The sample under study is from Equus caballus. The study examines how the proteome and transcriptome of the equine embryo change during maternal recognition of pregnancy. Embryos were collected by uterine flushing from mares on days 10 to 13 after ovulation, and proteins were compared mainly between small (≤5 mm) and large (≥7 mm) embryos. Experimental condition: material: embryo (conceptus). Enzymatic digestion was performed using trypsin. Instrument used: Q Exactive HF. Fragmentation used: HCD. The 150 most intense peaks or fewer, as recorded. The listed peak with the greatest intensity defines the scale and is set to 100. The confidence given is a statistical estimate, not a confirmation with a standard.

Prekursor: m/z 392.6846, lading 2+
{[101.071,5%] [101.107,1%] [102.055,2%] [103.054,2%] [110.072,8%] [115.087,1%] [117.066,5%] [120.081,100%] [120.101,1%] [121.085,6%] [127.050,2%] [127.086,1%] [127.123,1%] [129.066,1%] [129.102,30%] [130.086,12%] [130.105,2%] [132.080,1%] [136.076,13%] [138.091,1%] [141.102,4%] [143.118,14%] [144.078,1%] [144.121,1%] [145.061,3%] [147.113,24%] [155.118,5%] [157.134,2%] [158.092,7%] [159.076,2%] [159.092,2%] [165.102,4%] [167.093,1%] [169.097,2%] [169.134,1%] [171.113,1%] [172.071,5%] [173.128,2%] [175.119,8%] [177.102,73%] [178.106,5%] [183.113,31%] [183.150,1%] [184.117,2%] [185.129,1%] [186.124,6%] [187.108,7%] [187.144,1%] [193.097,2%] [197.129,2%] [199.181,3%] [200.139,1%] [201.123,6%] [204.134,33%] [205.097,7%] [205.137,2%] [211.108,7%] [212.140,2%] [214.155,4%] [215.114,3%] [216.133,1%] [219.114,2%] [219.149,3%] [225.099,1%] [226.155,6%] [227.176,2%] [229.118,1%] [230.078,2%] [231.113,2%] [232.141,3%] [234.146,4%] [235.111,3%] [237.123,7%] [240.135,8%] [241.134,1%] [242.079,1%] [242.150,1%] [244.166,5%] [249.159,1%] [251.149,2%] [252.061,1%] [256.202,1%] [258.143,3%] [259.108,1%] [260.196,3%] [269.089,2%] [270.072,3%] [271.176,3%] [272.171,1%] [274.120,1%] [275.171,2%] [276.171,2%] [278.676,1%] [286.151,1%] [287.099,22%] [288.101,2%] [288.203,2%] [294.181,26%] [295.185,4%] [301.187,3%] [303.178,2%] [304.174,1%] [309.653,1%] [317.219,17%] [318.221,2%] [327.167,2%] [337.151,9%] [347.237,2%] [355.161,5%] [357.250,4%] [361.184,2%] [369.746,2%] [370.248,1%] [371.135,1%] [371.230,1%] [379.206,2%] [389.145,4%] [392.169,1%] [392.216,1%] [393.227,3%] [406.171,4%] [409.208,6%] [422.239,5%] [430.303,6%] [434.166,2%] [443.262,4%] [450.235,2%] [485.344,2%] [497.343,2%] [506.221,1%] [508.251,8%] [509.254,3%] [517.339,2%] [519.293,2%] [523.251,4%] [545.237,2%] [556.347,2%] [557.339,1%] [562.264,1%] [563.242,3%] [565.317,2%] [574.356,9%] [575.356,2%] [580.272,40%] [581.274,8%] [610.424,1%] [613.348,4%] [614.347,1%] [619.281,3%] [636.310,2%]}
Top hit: GFGNDFK
Assignment confidence: strong, 95%
Competing matches: none
Protein: Beta-hexosaminidase (HEXA, A0A5F5PPC4) | Stretches of unproven order: G1-F2
Assignments:
immonium F	120.081
a2	177.102
y5	580.272
y1-H2O	129.102
y2	294.181
y1	147.113
GND internal	287.099
y1-NH3	130.086
y5+i	581.274
b2	205.097
immonium F+i	121.085
y3	409.208
a2+i	178.106
y2+i	295.185
y4	523.251
y5-NH3	563.242
y2-H2O	276.171
FGND internal	434.166
GND internal+i	288.101
y1-H2O+i	130.105
y5-H2O	562.264
immonium K	101.107
y4-NH3	506.221